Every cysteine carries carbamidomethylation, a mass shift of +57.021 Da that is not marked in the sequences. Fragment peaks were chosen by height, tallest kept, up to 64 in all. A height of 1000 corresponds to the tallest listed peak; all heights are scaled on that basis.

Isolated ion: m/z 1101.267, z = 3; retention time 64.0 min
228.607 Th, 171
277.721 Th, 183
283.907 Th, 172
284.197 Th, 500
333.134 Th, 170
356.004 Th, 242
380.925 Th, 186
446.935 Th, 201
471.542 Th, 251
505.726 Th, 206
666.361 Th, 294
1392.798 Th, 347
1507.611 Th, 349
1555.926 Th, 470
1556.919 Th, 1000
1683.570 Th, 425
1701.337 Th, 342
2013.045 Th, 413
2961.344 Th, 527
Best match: LAVVYESVPCGNESLKPVPAVTLVLPVADHK, toss-up
Peak annotations:
666.361	y6
1555.926	y15
284.197	b3

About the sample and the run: The sample analysed here came from Schistosoma mansoni. Recorded for this sample: material: esophageal fragment; time: adult, 45 days after mouse infection. Enzyme used for proteolysis: trypsin.